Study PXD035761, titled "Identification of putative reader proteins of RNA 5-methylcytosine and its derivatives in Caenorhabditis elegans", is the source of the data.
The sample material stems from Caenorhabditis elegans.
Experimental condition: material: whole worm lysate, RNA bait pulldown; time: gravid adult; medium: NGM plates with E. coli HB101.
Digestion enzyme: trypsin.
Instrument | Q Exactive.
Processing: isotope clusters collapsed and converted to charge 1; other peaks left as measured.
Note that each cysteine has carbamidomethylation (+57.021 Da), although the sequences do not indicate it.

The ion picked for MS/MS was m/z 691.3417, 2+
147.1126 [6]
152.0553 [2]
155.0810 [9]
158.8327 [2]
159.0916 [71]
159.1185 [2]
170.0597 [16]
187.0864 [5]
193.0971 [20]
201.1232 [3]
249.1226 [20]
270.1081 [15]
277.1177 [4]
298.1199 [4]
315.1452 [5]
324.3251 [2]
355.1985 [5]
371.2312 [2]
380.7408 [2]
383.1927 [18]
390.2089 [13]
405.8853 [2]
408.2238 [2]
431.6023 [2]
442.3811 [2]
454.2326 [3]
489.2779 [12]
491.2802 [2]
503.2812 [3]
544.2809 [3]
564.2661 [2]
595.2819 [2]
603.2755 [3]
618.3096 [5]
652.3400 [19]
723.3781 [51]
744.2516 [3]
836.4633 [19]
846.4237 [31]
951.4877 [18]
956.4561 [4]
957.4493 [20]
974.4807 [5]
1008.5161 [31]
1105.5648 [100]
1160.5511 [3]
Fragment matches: int(PG) at 155.0810 | int(VT) at 201.1232 | a2 at 249.1226 | int(PGN[+0.9840]) at 270.1081 | b2 at 277.1177 | int(PGN[+0.9840]L) at 383.1927 | y4 at 390.2089 | int(PGN[+0.9840]LA) at 454.2326 | y5 at 489.2779 | y11-H2O++ at 544.2809 | y6 at 652.3400 | y7 at 723.3781 | y8 at 836.4633 | y9 at 951.4877 | y10 at 1008.5161 | y11 at 1105.5648
Best match: FEPGN[+0.9840]LAYVTGGR
Estimated confidence: 0.99
Modifications: deamidation on N5 | Monoisotopic mass: 1380.6674 Da | Precursor mass error: +1.1 ppm | Bonds covered: 8 of 12 | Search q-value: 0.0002 | Protein: Small ribosomal subunit protein eS4 (rps-4, Q9N3X2) | Protein positions: 174-186 | Measured neutral mass: 1380.669 Da | Order taken from the database: F1-E2, T10-R13